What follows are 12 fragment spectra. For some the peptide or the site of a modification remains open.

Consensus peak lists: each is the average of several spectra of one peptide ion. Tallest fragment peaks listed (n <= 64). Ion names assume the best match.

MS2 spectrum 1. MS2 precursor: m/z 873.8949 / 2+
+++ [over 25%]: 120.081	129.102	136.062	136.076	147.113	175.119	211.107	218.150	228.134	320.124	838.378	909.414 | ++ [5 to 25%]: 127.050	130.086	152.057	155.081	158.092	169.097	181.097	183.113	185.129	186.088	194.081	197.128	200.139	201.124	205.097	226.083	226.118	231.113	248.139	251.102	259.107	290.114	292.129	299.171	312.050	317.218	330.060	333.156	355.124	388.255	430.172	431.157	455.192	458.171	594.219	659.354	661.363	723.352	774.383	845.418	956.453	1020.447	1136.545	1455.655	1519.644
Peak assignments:
| m/z | ion |
|---|---|
| 147.113 | y1 +K |
| 218.150 | y2 +A |
| 317.218 | y3 +V |
| 388.255 | y4 +A |
| 723.352 | y7 +GM(+15.99)M |
| 1519.644 | y14 |
| 228.134 | b2 +VQ |
| 838.378 | b7 |
| 909.414 | b8 +A |
| 129.102 | y1-H2O |
| 130.086 | y1-NH3 |
| 201.124 | y2-NH3 |
| 659.354 | y7-CH4SO |
| 774.383 | y8-CH4SO |
| 845.418 | y9-CH4SO |
| 1020.447 | y10-NH3 |
| 1136.545 | y11-CH4SO |
| 1455.655 | y14-CH4SO |
| 211.107 | b2-NH3 |
| 200.139 | a2 |
| 205.097 | int. FG |
| 292.129 | int. YQ |
| 320.124 | int. FGD |
| 333.156 | int. QFG |
| 120.081 | F immonium |
| 136.076 | Y immonium |
Suggested sequence: VQFGDYQAN(+0.98)GM(+15.99)MAVAK
P(correct): 0.50
Not ruled out: VQFGDYQAN(+0.98)GMM(+15.99)AVAK, 0.45

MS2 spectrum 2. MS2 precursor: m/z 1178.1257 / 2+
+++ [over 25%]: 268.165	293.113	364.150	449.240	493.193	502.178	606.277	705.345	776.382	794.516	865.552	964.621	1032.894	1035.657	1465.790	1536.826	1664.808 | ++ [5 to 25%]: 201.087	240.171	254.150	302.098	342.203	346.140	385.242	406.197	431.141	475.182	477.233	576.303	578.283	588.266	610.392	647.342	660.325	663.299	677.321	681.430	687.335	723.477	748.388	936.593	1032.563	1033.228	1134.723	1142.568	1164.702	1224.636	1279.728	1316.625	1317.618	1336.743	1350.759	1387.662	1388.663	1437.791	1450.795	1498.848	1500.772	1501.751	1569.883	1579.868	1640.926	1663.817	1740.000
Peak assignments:
| m/z | ion |
|---|---|
| 449.240 | y4 |
| 385.242 | b4 |
| 1224.636 | b13 |
| 254.150 | b3-H2O |
Suggested sequence: VTALPAIADDSGLAVDVLGGAPGIY
P(correct): 0.60

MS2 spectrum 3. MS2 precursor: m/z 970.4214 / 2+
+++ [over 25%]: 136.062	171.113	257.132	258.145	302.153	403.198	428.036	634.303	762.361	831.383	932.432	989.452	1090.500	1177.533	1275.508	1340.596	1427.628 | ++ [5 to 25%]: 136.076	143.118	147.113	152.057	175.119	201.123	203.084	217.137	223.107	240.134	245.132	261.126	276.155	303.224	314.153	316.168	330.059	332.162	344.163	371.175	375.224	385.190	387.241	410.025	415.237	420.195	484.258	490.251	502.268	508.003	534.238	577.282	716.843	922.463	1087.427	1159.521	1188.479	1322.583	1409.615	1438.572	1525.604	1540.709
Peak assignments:
| m/z | ion |
|---|---|
| 147.113 | y1 +K |
| 276.155 | y2 +E |
| 375.224 | y3 +V |
| 490.251 | y4 +D |
| 577.282 | y5 +S |
| 634.303 | y6 +G |
| 762.361 | y8 +GA |
| 1087.427 | y11 +GTS(+79.97) |
| 1188.479 | y12 +T |
| 1275.508 | y13 +S |
| 1438.572 | y14 +Y |
| 1525.604 | y15 +S |
| 171.113 | b2 +VA |
| 302.153 | b3 +M |
| 415.237 | b4 +L |
| 502.268 | b5 +S |
| 258.145 | y2-H2O |
| 831.383 | y9-H3PO4 |
| 932.432 | y10-H3PO4 |
| 989.452 | y11-H3PO4 |
| 1090.500 | y12-H3PO4 |
| 1177.533 | y13-H3PO4 |
| 1340.596 | y14-H3PO4 |
| 1427.628 | y15-H3PO4 |
| 1540.709 | y16-H3PO4 |
| 484.258 | b5-H2O |
| 143.118 | a2 |
| 387.241 | a4 |
| 201.123 | int. LS |
| 203.084 | int. AM |
| 217.137 | int. ML-CO |
| 245.132 | int. ML |
| 314.153 | int. MLS-H2O |
| 316.168 | int. AML |
| 332.162 | int. MLS |
| 403.198 | int. AMLS |
| 136.076 | Y immonium |
Suggested sequence: VAMLSYSTGTS(+79.97)GAGSDVEK
P(correct): 0.85
Not ruled out: VAMLSYSTGT(+79.97)SGAGSDVEK, 0.10

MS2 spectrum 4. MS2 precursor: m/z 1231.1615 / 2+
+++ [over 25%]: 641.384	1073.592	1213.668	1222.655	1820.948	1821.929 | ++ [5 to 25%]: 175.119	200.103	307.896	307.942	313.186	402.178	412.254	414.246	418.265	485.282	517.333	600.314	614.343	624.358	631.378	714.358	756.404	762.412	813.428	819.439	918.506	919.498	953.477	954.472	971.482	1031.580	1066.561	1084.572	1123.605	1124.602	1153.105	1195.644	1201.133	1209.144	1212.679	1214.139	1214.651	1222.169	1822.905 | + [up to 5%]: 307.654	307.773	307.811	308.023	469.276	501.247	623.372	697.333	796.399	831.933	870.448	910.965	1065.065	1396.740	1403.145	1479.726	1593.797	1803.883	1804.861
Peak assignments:
| m/z | ion |
|---|---|
| 175.119 | y1 +R |
| 414.246 | y4 +PAA |
| 756.404 | y7 +DAR |
| 1396.740 | y13 |
| 831.933 | y15²⁺ +HE |
| 1073.592 | y20²⁺ |
| 641.384 | b6 |
| 1479.726 | b14 |
| 1820.948 | b17 +IID |
| 910.965 | b17²⁺ |
| 624.358 | y6-NH3 |
| 1065.065 | y20-NH3²⁺ |
| 623.372 | b6-H2O |
| 918.506 | b9-H2O |
| 1803.883 | b17-NH3 |
| 1222.169 | precursor-H2O²⁺ |
| 1222.655 | precursor-NH3²⁺ |
| 200.103 | int. AQ |
| 313.186 | int. AQI |
| 919.498 | b9-H2O iso1 |
| 1804.861 | b17-NH3 iso1 |
| 1821.929 | b17 iso1 |
| 1822.905 | b17 iso2 |
Suggested sequence: VTDVLLASHENTAQIIDARPAAR
P(correct): 0.90

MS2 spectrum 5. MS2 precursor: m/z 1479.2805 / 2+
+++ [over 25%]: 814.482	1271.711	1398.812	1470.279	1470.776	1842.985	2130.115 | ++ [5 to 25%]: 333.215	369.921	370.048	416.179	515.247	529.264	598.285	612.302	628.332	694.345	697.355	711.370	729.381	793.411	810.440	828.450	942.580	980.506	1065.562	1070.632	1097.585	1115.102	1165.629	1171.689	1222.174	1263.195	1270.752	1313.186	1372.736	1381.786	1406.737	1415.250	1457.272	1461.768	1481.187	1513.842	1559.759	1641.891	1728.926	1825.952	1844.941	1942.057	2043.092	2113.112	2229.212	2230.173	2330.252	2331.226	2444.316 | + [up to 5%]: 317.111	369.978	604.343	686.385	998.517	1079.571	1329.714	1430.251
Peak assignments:
| m/z | ion |
|---|---|
| 333.215 | y3 +SVK |
| 604.343 | y5 +RD |
| 814.482 | y7 +PL |
| 942.580 | y8 +K |
| 1070.632 | y9 +Q |
| 1171.689 | y10 +T |
| 1270.752 | y11 +V |
| 1398.812 | y12 +Q |
| 1513.842 | y13 +D |
| 1641.891 | y14 +Q |
| 1728.926 | y15 +S |
| 1842.985 | y16 +N |
| 1942.057 | y17 +V |
| 2043.092 | y18 +T |
| 2130.115 | y19 +S |
| 1065.562 | y19²⁺ |
| 2229.212 | y20 +V |
| 1115.102 | y20²⁺ |
| 2330.252 | y21 +T |
| 1165.629 | y21²⁺ |
| 1222.174 | y22²⁺ +L |
| 1271.711 | y23²⁺ +V |
| 1372.736 | y25²⁺ +SD |
| 416.179 | b4 |
| 515.247 | b5 +V |
| 628.332 | b6 +L |
| 729.381 | b7 +T |
| 828.450 | b8 +V |
| 1559.759 | b15 |
| 1313.186 | b24²⁺ |
| 1381.786 | y12-NH3 |
| 1825.952 | y16-NH3 |
| 2113.112 | y19-NH3 |
| 1263.195 | y23-NH3²⁺ |
| 711.370 | b7-H2O |
| 810.440 | b8-H2O |
| 998.517 | b10-H2O |
| 1097.585 | b11-H2O |
| 1470.279 | precursor-H2O²⁺ |
| 1470.776 | precursor-NH3²⁺ |
| 317.111 | int. NSD |
| 2331.226 | y21 iso1 |
Suggested sequence: VNSDVLTVSTVNSQDQVTQKPLRDSVK
P(correct): 0.99

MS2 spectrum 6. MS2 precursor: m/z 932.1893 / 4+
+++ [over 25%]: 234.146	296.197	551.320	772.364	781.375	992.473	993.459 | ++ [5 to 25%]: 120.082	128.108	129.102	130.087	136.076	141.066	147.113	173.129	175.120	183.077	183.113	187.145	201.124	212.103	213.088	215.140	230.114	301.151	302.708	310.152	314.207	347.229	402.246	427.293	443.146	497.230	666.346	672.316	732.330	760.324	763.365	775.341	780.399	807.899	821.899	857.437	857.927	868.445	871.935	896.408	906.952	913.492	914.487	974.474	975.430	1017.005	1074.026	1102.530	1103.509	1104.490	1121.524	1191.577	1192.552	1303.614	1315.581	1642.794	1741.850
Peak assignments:
| m/z | ion |
|---|---|
| 147.113 | y1 +K |
| 234.146 | y2 +S |
| 347.229 | y3 +L |
| 551.320 | y5 +GF |
| 666.346 | y6 +D |
| 781.375 | y7 +N(+0.98) |
| 896.408 | y8 +D |
| 993.459 | y9 +P |
| 497.230 | y9²⁺ |
| 1121.524 | y10 +Q |
| 1192.552 | y11 +A |
| 201.124 | b2 +VT |
| 314.207 | b3 +L |
| 427.293 | b4 +L |
| 772.364 | b14²⁺ |
| 1642.794 | b15 +V |
| 821.899 | b15²⁺ |
| 1741.850 | b16 +V |
| 906.952 | b17²⁺ +A |
| 1017.005 | b19²⁺ +YG |
| 1074.026 | b20²⁺ +N |
| 129.102 | y1-H2O |
| 130.087 | y1-NH3 |
| 763.365 | y7-H2O |
| 1103.509 | y10-H2O |
| 1104.490 | y10-NH3 |
| 183.113 | b2-H2O |
| 296.197 | b3-H2O |
| 173.129 | a2 |
| 187.145 | int. TL-CO |
| 212.103 | int. TQ-H2O |
| 213.088 | int. PD |
| 215.140 | int. TL |
| 230.114 | int. TQ |
| 301.151 | int. TQA |
| 310.152 | int. AHT |
| 443.146 | int. PDN(+0.98)D |
| 120.082 | F immonium |
| 136.076 | Y immonium |
Suggested sequence: VTLLGDYAHTHGYDVVAYGNTGTQAQPDN(+0.98)DGFLSK
P(correct): 0.99

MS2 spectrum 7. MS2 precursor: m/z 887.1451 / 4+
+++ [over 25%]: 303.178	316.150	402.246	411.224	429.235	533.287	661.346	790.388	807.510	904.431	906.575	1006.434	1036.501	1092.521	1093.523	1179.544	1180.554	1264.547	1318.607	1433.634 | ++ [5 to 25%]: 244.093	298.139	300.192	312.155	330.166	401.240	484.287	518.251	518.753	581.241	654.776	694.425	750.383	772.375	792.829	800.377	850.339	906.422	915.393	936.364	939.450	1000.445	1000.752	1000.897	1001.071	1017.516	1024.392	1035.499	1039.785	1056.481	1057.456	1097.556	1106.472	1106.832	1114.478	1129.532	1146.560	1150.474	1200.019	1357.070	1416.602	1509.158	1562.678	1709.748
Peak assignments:
| m/z | ion |
|---|---|
| 303.178 | y2 +QR |
| 402.246 | y3 +V |
| 533.287 | y4 +M |
| 661.346 | y5 +Q |
| 790.388 | y6 +E |
| 1357.070 | y23²⁺ |
| 1039.785 | y27³⁺ |
| 316.150 | b3 +VES |
| 429.235 | b4 +L |
| 1179.544 | b11 |
| 1056.481 | b19²⁺ |
| 1200.019 | b22²⁺ +N(+0.98)GD |
| 1264.547 | b23²⁺ +E |
| 772.375 | y6-H2O |
| 1129.532 | y9-H2O |
| 1416.602 | y12-H2O |
| 298.139 | b3-H2O |
| 411.224 | b4-H2O |
| 401.240 | a4 |
| 244.093 | int. EGG |
| 300.192 | int. SLV |
| 312.155 | int. ESL-H2O |
| 330.166 | int. ESL |
| 1180.554 | b11 iso1 |
Suggested sequence: VESLVPAHC(+57.02)EGGSIDHFFEN(+0.98)GDELN(+0.98)EQMVQR
P(correct): 0.90

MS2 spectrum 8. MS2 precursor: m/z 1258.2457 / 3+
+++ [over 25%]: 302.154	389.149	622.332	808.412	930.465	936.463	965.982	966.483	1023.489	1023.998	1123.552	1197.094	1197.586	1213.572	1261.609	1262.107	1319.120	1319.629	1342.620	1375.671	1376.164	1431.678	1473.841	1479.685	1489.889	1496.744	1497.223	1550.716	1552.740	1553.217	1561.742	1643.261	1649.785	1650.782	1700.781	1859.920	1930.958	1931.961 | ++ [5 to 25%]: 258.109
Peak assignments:
| m/z | ion |
|---|---|
| 622.332 | y5 |
| 808.412 | y6 +W |
| 936.463 | y7 +Q |
| 1213.572 | y9 +NY |
| 1342.620 | y10 +E |
| 1479.685 | y11 +H |
| 1550.716 | y12 +A |
| 1649.785 | y13 +V |
| 1859.920 | y15 +PI |
| 930.465 | y15²⁺ |
| 1930.958 | y16 +A |
| 965.982 | y16²⁺ |
| 1023.489 | y17²⁺ +D |
| 1123.552 | y19²⁺ +SL |
| 1197.094 | y20²⁺ +F |
| 1261.609 | y21²⁺ +E |
| 1319.120 | y22²⁺ +D |
| 1375.671 | y23²⁺ +L |
| 1561.742 | y26²⁺ +EN(+0.98)Q |
| 1643.261 | y27²⁺ +Y |
| 1700.781 | y28²⁺ +D |
| 302.154 | b3 +VMA |
| 1553.217 | y26-NH3²⁺ |
| 258.109 | int. AAD |
| 389.149 | int. MAAD |
| 966.483 | y16²⁺ iso1 |
| 1023.998 | y17²⁺ iso1 |
| 1197.586 | y20²⁺ iso1 |
| 1262.107 | y21²⁺ iso1 |
| 1319.629 | y22²⁺ iso1 |
| 1376.164 | y23²⁺ iso1 |
| 1650.782 | y13 iso1 |
| 1931.961 | y16 iso1 |
Suggested sequence: VMAADYEN(+0.98)QLDEFSLDAPIVAHENYQWANYVR
P(correct): 0.99

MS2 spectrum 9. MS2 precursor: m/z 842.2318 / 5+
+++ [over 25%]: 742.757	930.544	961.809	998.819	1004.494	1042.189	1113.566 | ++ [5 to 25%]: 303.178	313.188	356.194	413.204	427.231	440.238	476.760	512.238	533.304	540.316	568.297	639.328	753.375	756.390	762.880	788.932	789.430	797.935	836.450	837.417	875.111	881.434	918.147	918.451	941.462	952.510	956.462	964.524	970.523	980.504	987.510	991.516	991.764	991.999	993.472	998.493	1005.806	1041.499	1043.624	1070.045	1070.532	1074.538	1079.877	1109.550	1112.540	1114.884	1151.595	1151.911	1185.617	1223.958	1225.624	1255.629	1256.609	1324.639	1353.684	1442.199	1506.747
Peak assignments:
| m/z | ion |
|---|---|
| 303.178 | y2 +QR |
| 440.238 | y3 +H |
| 568.297 | y4 +Q |
| 639.328 | y5 +A |
| 753.375 | y6 +N |
| 881.434 | y7 +Q |
| 980.504 | y8 +V |
| 1109.550 | y9 +E |
| 413.204 | y10³⁺ +Q |
| 1324.639 | y11 +S |
| 762.880 | y13²⁺ +SL |
| 941.462 | y16²⁺ +KNN(+0.98) |
| 1070.045 | y18²⁺ +KE |
| 1255.629 | y21²⁺ +EEL |
| 837.417 | y21³⁺ |
| 875.111 | y22³⁺ +I |
| 1004.494 | y25³⁺ +QME |
| 1042.189 | y26³⁺ +L |
| 1079.877 | y27³⁺ +L |
| 1113.566 | y28³⁺ +T |
| 356.194 | b3 +VQQ |
| 427.231 | b4 +A |
| 540.316 | b5 +I |
| 756.390 | b7 +DT |
| 970.523 | b9 +IT |
| 1506.747 | y13-H2O |
| 952.510 | b9-H2O |
| 313.188 | int. QAI |
| 1070.532 | y18²⁺ iso1 |
Suggested sequence: VQQAIDTITLLQMEIEELKEKNN(+0.98)SLSQEVQNAQHQR
P(correct): 0.60
Not ruled out: VQQAIDTITLLQMEIEELKEKN(+0.98)NSLSQEVQNAQHQR, 0.40

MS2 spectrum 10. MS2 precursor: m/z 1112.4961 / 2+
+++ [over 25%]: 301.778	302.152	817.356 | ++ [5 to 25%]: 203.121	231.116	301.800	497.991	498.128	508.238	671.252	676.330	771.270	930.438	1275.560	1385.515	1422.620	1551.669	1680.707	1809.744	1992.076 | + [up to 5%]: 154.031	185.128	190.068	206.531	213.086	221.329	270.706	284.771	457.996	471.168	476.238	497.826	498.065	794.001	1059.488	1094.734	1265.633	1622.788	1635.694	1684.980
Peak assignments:
| m/z | ion |
|---|---|
| 476.238 | y4 |
| 817.356 | y7 +PDE |
| 930.438 | y8 +I |
| 1059.488 | y9 +E |
| 1275.560 | y11 +DT |
| 1422.620 | y12 +F |
| 1551.669 | y13 +E |
| 1680.707 | y14 +E |
| 1809.744 | y15 +E |
| 231.116 | b2 +VM |
| 302.152 | b3 +A |
| 203.121 | a2 |
| 185.128 | int. AL |
| 213.086 | int. PD |
| 471.168 | int. PDEE |
| 671.252 | int. PDEEAE |
Suggested sequence: VMALEEEFDTEIPDEEAEK
P(correct): 0.99

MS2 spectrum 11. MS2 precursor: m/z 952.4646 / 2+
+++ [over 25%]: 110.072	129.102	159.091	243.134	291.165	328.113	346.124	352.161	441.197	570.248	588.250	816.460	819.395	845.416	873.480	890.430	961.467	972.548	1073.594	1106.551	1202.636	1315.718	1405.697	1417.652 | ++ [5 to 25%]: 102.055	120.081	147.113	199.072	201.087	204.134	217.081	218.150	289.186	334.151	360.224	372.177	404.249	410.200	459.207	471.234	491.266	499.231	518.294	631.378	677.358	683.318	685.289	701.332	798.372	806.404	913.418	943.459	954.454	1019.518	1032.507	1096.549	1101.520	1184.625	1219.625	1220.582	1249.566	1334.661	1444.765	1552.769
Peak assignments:
| m/z | ion |
|---|---|
| 147.113 | y1 +K |
| 218.150 | y2 +A |
| 289.186 | y3 +A |
| 360.224 | y4 +A |
| 491.266 | y5 +M |
| 677.358 | y7 +SV |
| 806.404 | y8 +E |
| 1019.518 | y10 +NV |
| 1106.551 | y11 +S |
| 1219.625 | y12 +L |
| 1334.661 | y13 +D |
| 1405.697 | y14 +A |
| 1552.769 | y15 +F |
| 845.416 | y16²⁺ +H |
| 352.161 | b3 +VDH |
| 499.231 | b4 +F |
| 685.289 | b6 +AD |
| 798.372 | b7 +L |
| 129.102 | y1-H2O |
| 334.151 | b3-H2O |
| 471.234 | a4 |
| 943.459 | precursor-H2O²⁺ |
| 102.055 | E immonium |
| 110.072 | H immonium |
| 120.081 | F immonium |
Suggested sequence: VDHFADLSNVESVMAAAK
P(correct): 0.99

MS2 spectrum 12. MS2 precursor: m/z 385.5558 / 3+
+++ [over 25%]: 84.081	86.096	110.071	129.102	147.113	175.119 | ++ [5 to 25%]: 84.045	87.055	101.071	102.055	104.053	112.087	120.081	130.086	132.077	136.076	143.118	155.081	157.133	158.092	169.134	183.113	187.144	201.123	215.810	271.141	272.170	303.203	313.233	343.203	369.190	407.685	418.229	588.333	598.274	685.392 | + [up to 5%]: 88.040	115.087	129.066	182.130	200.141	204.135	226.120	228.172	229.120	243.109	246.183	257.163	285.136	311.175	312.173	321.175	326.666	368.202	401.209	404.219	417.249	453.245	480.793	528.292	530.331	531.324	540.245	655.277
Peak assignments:
| m/z | ion |
|---|---|
| 147.113 | y1 +K |
| 246.183 | y2 +V |
| 303.203 | y3 +G |
| 418.229 | y4 +N(+0.98) |
| 531.324 | y5 +I |
| 588.333 | y6 +G |
| 685.392 | y7 +P |
| 343.203 | y7²⁺ |
| 528.292 | y10²⁺ +KNQ |
| 228.172 | b2 +VK |
| 129.102 | y1-H2O |
| 130.086 | y1-NH3 |
| 401.209 | y4-NH3 |
| 453.245 | b4-NH3 |
| 84.045 | Q-NH3 immonium |
| 84.081 | K-NH3 immonium |
| 86.096 | L/I immonium |
| 87.055 | N immonium |
| 101.071 | Q immonium |
Suggested sequence: VKNQPGIN(+0.98)GVK
P(correct): 0.99

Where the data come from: Taxonomy: Escherichia coli. Fragmentation = HCD.